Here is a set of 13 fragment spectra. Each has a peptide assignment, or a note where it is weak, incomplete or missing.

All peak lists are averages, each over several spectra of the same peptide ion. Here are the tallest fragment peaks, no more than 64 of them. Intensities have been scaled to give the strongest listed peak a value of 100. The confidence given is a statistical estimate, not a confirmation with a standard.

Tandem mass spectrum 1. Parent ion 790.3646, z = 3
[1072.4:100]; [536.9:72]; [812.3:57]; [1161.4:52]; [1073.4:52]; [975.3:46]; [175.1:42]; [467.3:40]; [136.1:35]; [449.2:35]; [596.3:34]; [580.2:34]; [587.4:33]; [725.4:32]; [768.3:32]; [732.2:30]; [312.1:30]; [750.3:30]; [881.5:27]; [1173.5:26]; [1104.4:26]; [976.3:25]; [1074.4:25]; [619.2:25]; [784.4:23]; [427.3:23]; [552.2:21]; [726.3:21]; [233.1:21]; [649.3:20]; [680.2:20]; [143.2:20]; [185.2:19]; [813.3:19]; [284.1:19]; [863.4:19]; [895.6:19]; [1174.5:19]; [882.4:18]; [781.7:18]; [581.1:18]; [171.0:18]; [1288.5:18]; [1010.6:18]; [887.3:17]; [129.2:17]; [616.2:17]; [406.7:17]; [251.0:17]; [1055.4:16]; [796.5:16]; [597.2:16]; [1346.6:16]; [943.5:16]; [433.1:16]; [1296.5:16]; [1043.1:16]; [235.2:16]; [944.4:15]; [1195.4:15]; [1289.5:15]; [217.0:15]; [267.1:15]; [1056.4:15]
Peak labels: 175.1 y1 +R, 312.1 y2 +H, 449.2 y3 +H, 596.3 y4 +F, 725.4 y5 +E, 812.3 y6 +S, 406.7 y6(2+), 975.3 y7 +Y, 1072.4 y8 +P, 536.9 y8(2+), 1173.5 y9 +T, 587.4 y9(2+), 1288.5 y10 +D, 680.2 y11(2+) +A, 895.6 y15(2+), 467.3 b4, 580.2 b5 +L, 768.3 b7 +ST, 881.5 b8 +L, 1010.6 b9 +Q[+0.9840], 887.3 b16(2+), 1055.4 y8-17, 750.3 b7-18, 863.4 b8-18, 552.2 a5, 649.3 b12(2+) or b6-18, 784.4 p-18(3+), 136.1 imm Y, 597.2 y4 M+1, 813.3 y6 M+1, 882.4 b8 M+1, 976.3 y7 M+1, 1073.4 y8 M+1, 1174.5 y9 M+1, 1289.5 y10 M+1
Top hit: AEEHLSTLQ[+0.9840]ADTPYSEFHHR 99%
Modifications: deamidation on Q9 | Molecular formula: C103H149N29O36 | Monoisotopic mass: 2368.0720 Da | Protein: Sucrose synthase 2 (SUS1, P49036) | Location: 216-235 | Organism: Zea mays

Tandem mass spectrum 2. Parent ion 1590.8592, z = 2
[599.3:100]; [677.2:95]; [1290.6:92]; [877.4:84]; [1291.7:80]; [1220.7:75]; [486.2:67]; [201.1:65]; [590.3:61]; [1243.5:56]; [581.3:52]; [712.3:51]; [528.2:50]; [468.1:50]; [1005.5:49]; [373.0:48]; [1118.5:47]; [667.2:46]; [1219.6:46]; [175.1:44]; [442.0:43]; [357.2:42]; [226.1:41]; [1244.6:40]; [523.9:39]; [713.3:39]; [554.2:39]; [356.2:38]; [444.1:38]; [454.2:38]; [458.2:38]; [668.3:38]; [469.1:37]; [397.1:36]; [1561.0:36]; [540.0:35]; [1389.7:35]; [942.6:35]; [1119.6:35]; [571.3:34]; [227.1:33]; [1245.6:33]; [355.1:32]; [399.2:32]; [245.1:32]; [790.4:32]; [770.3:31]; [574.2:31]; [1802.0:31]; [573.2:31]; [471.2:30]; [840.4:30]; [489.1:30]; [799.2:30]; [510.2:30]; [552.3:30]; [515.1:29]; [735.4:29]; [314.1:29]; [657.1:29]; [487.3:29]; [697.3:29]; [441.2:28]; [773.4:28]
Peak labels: 175.1 y1 +R, 590.3 y6, 677.2 y7 +S, 790.4 y8 +L, 877.4 y9 +S, 1005.5 y10 +Q, 1118.5 y11 +L, 1219.6 y12 +T, 1290.6 y13 +A, 1389.7 y14 +V, 1802.0 y18, 373.0 b4, 486.2 b5 +L, 599.3 b6 +L, 712.3 b7 +L, 840.4 b9 +GA, 773.4 y8-17, 226.1 b3-18, 355.1 b4-18, 468.1 b5-18, 581.3 b6-18, 458.2 a5, 571.3 a6, 487.3 b5 M+1, 1119.6 y11 M+1, 1291.7 y13 M+1
Top hit: ATAELLLGADN[+0.9840]PVINQGLVATLQSLSGTGSLR 65%; alternatively ATAELLLGADNPVIN[+0.9840]QGLVATLQSLSGTGSLR 20%; alternatively ATAELLLGADNPVINQ[+0.9840]GLVATLQSLSGTGSLR 10%
Positional isomers that this scan does not fully resolve.

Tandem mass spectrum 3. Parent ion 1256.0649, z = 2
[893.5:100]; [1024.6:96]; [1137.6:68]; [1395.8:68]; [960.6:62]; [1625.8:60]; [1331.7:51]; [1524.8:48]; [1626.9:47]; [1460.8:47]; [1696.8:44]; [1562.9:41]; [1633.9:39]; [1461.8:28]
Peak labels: 893.5 y8, 1024.6 y9 +M, 1137.6 y10 +L, 1395.8 y12 +EE, 1524.8 y13 +E, 1625.8 y14 +T, 1696.8 y15 +A, 1626.9 y14 M+1
Top hit: ATDGIVEEATEEELMNAM[+15.9949]SLADR 85%; alternatively ATDGIVEEATEEELM[+15.9949]NAMSLADR 5%
Positional isomers that this scan does not fully resolve.
Modifications: oxidation on M18 | Molecular formula: C101H167N27O43S2 | Monoisotopic mass: 2510.1152 Da

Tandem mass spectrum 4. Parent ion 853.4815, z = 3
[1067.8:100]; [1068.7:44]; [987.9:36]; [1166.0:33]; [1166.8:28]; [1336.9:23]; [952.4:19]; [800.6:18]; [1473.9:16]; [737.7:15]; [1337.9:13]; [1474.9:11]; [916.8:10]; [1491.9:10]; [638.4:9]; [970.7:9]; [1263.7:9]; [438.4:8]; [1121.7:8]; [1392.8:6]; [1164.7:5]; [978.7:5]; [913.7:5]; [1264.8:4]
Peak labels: 800.6 y8, 913.7 y9 +L, 970.7 y10 +G, 1067.8 y11 +P, 1166.8 y12 +V, 1336.9 y14 +GL, 1473.9 y15 +H, 916.8 y19(2+), 952.4 y20(2+) +A, 987.9 y21(2+) +A, 1166.0 y25(2+), 1392.8 b15, 1491.9 b16 +V, 978.7 y21-18(2+), 638.4 b7-18, 737.7 y15(2+) or b16-18(2+), 1068.7 y11 M+1, 1337.9 y14 M+1, 1474.9 y15 M+1
Top hit: EVAADVAALSSAHGLVPGLAVVIVGSR 90%
Modifications: none | Molecular formula: C113H192N32O35 | Monoisotopic mass: 2557.4228 Da

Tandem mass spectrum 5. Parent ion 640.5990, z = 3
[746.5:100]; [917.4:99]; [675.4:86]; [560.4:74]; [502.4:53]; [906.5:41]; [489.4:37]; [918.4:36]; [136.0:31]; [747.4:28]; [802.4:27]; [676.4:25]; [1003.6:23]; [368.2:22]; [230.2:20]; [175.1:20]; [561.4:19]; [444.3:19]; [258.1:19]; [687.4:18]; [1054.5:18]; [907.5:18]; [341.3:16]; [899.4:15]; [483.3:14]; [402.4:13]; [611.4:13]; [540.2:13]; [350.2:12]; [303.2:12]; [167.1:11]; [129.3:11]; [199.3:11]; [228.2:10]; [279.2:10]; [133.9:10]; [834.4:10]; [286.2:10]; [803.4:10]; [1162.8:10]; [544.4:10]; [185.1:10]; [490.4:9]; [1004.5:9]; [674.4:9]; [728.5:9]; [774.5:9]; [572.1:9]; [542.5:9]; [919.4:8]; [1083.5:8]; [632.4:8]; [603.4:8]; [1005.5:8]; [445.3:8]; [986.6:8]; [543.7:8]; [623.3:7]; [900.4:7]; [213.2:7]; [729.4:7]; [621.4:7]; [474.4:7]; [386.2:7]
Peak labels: 175.1 y1 +R, 303.2 y2 +Q, 402.4 y3 +V, 489.4 y4 +S, 560.4 y5 +A, 675.4 y6 +D, 746.5 y7 +A, 906.5 y8 +C[+57.0215], 1003.6 y9 +P, 502.4 y9(2+), 368.2 b3 +DDH, 483.3 b4 +N[+0.9840], 540.2 b5 +G, 802.4 b7 +VY, 917.4 b8 +D, 623.3 b11(2+) +PC[+57.0215]A, 286.2 y2-17, 728.5 y7-18, 986.6 y9-17, 632.4 y11-18(2+), 213.2 b2-18, 350.2 b3-18, 621.4 b6-18, 899.4 b8-18, 611.4 a6, 136.0 imm Y, 490.4 y4 M+1, 561.4 y5 M+1, 676.4 y6 M+1, 747.4 y7 M+1, 803.4 b7 M+1, 907.5 y8 M+1, 918.4 b8 M+1, 1004.5 y9 M+1
Top hit: DDHN[+0.9840]GVYDPC[+57.0215]ADASVQR 99%
Modifications: deamidation on N4 and carbamidomethylation on C10 | Molecular formula: C77H114N24O32S | Monoisotopic mass: 1918.7752 Da

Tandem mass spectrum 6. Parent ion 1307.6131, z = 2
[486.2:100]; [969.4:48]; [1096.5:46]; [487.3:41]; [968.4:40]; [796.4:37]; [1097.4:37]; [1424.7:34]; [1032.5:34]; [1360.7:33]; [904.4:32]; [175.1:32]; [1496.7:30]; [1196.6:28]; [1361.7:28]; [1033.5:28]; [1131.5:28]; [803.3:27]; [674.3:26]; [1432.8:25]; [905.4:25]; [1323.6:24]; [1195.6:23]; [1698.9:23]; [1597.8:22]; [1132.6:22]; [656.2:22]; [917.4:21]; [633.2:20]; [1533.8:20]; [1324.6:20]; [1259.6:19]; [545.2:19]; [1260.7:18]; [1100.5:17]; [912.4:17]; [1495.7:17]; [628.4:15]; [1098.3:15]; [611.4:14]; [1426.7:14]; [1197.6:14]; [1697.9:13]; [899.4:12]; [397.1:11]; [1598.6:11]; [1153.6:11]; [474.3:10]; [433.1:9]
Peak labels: 175.1 y1 +R, 486.2 y4 +PIT, 633.2 y5 +M[+15.9949], 796.4 y6 +Y, 968.4 y8 +GD, 1196.6 y10 +VQ[+0.9840], 1324.6 y11 +Q, 1496.7 y13 +AT, 1597.8 y14 +T, 1698.9 y15 +T, 545.2 b6, 674.3 b7 +E, 803.3 b8 +E, 656.2 b7-18, 1100.5 b11-18, 487.3 y4 M+1, 1197.6 y10 M+1, 1598.6 y14 M+1
Top hit: AGDSTLEELTTATQVQ[+0.9840]GDYM[+15.9949]PITR 50%; alternatively AGDSTLEELTTATQ[+0.9840]VQGDYM[+15.9949]PITR 45%
Positional isomers that this scan does not fully resolve.

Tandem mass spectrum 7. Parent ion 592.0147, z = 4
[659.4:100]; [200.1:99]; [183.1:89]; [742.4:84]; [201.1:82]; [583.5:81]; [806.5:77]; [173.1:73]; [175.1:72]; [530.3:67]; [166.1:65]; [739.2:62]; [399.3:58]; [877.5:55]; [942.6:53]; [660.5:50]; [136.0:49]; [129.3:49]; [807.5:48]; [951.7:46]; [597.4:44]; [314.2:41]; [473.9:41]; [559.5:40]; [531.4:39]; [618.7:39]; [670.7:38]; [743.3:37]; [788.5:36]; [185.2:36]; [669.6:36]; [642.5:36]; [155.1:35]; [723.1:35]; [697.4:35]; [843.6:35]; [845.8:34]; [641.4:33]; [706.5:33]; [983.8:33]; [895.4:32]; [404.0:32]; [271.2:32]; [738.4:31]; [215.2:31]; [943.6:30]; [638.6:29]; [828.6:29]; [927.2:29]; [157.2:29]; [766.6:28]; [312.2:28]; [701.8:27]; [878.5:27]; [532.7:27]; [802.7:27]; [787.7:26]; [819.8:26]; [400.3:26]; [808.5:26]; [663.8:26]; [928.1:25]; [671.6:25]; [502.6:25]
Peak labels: 175.1 y1 +R, 312.2 y2 +H, 399.3 y3 +S, 530.3 y4 +M, 659.4 y5 +E, 806.5 y6 +M[+15.9949], 641.4 y11(2+), 738.4 y13(2+) +HG, 819.8 y14(2+) +Y, 877.5 y15(2+) +D, 927.2 y16(2+) +V, 618.7 y16(3+), 200.1 b2 +AQ, 271.2 b3 +A, 983.8 y17(2+) or b18(2+), 136.0 imm Y, 660.5 y5 M+1, 807.5 y6 M+1
Top hit: AQAELVDYHGSGMSIM[+15.9949]EMSHR 85%; alternatively AQAELVDYHGSGM[+15.9949]SIMEMSHR 10%
Positional isomers that this scan does not fully resolve.
Modifications: oxidation on M16 | Molecular formula: C97H153N29O34S3 | Monoisotopic mass: 2364.0297 Da

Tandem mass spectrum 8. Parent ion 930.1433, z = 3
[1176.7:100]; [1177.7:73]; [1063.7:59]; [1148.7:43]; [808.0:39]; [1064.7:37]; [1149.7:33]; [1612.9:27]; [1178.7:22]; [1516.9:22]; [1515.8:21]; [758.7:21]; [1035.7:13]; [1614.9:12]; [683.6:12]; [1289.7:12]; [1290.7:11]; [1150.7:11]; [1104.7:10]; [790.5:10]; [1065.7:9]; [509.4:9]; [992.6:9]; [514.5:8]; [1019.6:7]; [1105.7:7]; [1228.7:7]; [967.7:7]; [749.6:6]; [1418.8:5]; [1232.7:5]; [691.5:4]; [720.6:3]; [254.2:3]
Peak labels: 514.5 y4, 509.4 y9(2+), 1104.7 y10 +S, 1232.7 y12 +GA, 1289.7 y13 +G, 1418.8 y14 +E, 1515.8 y15 +P, 758.7 y15(2+), 1612.9 y16 +P, 790.5 b6, 992.6 b8 +TT, 1063.7 b9 +A, 1176.7 b10 +L, 749.6 y15-18(2+), 254.2 b2-18, 1035.7 a9, 1148.7 a10, 1064.7 b9 M+1, 1105.7 y10 M+1, 1290.7 y13 M+1, 1516.9 y15 M+1
Top hit: DRYLELTTALPPEGGASLYGLGEHTK 90%
Modifications: none | Molecular formula: C124H194N32O41 | Monoisotopic mass: 2787.4079 Da

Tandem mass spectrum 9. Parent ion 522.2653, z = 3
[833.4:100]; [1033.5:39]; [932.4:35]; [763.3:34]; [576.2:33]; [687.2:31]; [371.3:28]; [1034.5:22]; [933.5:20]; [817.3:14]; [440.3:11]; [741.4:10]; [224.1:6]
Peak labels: 576.2 y5, 833.4 y8 +ASV, 932.4 y9 +V, 1033.5 y10 +T, 933.5 y9 M+1, 1034.5 y10 M+1
Top hit: ASSGASATVASVDDAKK 90%
Modifications: none | Molecular formula: C63H109N19O27 | Monoisotopic mass: 1563.7740 Da

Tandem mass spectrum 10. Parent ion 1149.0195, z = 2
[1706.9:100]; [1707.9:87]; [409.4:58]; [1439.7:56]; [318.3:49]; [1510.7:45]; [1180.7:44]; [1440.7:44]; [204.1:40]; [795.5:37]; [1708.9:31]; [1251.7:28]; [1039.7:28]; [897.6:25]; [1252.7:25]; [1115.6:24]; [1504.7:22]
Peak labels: 204.1 y2 +GK, 1180.7 y12, 1251.7 y13 +A, 1439.7 y15 +TS, 1510.7 y16 +A, 1706.9 y18 +PV, 897.6 y19(2+) +S, 1252.7 y13 M+1, 1440.7 y15 M+1, 1707.9 y18 M+1
Top hit: DAPGYSPVATSAAADEPSPHGN[+0.9840]GK 90%
Modifications: deamidation on N22 | Molecular formula: C97H145N27O38 | Monoisotopic mass: 2296.0244 Da

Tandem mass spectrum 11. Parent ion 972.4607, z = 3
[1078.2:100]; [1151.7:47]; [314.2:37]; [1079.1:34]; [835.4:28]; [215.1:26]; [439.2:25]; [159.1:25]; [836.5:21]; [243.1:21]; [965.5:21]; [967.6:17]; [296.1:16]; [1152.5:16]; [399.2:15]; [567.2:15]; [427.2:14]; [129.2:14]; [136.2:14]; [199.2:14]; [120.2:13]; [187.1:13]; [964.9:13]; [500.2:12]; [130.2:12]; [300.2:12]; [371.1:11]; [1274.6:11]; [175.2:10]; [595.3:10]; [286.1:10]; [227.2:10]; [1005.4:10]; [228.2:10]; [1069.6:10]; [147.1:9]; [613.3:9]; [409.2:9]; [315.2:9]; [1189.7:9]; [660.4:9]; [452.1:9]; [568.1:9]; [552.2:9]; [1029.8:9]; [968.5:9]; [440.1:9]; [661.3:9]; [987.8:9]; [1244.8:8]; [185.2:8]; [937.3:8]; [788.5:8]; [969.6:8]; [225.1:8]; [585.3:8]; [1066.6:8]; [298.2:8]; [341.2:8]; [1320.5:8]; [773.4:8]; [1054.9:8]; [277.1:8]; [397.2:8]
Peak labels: 147.1 y1 +K, 439.2 y3 +YE, 552.2 y4 +I, 277.1 y4(2+), 835.4 y6 +PW, 1274.6 y10, 937.3 y15(2+), 965.5 y16(2+) +G, 1078.2 y18(2+) +PE, 1151.7 y19(2+) +F, 243.1 b2 +EI, 314.2 b3 +A, 427.2 b4 +L, 613.3 b5 +W, 1320.5 b22(2+), 1069.6 y18-18(2+), 225.1 b2-18, 296.1 b3-18, 409.2 b4-18, 595.3 b5-18, 215.1 a2, 286.1 a3, 120.2 imm F, 136.2 imm Y, 159.1 imm W, 440.1 y3 M+1
Top hit: EIALWFPEGPADWQ[+0.9840]SSQHPWIYEK 98%
Modifications: deamidation on Q14 | Molecular formula: C139H187N31O39 | Monoisotopic mass: 2914.3602 Da | Protein: Nucleoside diphosphate kinase 1 (ndpk1, B4FK49) | Location: 126-149 | Organism: Zea mays

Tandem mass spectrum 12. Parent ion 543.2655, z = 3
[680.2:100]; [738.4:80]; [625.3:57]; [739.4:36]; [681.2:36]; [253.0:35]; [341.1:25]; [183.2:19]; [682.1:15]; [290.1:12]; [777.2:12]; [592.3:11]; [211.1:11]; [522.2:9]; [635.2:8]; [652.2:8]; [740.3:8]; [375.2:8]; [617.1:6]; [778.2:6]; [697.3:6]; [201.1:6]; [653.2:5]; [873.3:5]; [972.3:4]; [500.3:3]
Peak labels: 625.3 y5, 738.4 y6 +I, 290.1 b2 +C[+57.0215]E, 680.2 b5 +M[+15.9949]EN, 777.2 b6 +P, 873.3 b7-17, 652.2 a5, 681.2 b5 M+1, 739.4 y6 M+1, 778.2 b6 M+1
Top hit: C[+57.0215]EM[+15.9949]ENPLILIHDK 90%
Modifications: carbamidomethylation on C1 and oxidation on M3 | Molecular formula: C69H114N18O23S2 | Monoisotopic mass: 1626.7746 Da

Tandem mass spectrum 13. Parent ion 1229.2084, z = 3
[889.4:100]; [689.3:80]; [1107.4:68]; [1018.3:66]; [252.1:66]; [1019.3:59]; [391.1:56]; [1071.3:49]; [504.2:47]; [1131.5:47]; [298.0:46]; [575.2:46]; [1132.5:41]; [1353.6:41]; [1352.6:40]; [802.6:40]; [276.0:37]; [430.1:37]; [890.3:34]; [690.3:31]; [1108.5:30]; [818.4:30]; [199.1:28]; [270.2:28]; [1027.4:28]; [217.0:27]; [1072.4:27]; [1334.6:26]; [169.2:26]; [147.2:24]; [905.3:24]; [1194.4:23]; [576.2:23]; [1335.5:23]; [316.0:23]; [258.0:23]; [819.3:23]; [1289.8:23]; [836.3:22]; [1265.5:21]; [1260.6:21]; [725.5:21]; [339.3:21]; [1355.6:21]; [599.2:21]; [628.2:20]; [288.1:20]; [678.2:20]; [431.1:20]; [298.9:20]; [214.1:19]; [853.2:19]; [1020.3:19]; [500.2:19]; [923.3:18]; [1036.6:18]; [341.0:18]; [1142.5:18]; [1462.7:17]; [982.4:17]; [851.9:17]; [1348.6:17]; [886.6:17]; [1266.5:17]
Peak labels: 147.2 y1 +K, 276.0 y2 +E, 391.1 y3 +D, 504.2 y4 +L, 575.2 y5 +A, 690.3 y6 +N[+0.9840], 819.3 y7 +E, 890.3 y8 +A, 1348.6 y12, 1462.7 y13 +N, 217.0 b2 +DT, 316.0 b3 +V, 430.1 b4 +N, 1107.4 b10, 1194.4 b11 +S, 1265.5 b12 +A, 1352.6 b13 +S, 725.5 b14(2+) +P, 258.0 y2-18, 199.1 b2-18, 1018.3 b9-18, 851.9 b17-18(2+), 628.2 a6, 288.1 a3 or y5(2+), 1108.5 b10 M+1, 1266.5 b12 M+1, 1353.6 b13 M+1
Top hit: DTVNPEQDHASASPATVSATEDNSELEAEN[+0.9840]ALDEK 55%; alternatively DTVNPEQDHASASPATVSATEDN[+0.9840]SELEAENALDEK 35%
Positional isomers that this scan does not fully resolve.

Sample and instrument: The sample was prepared from Zea mays. Fragmentation by HCD. The fragment scans are low resolution (about ±0.5 m/z).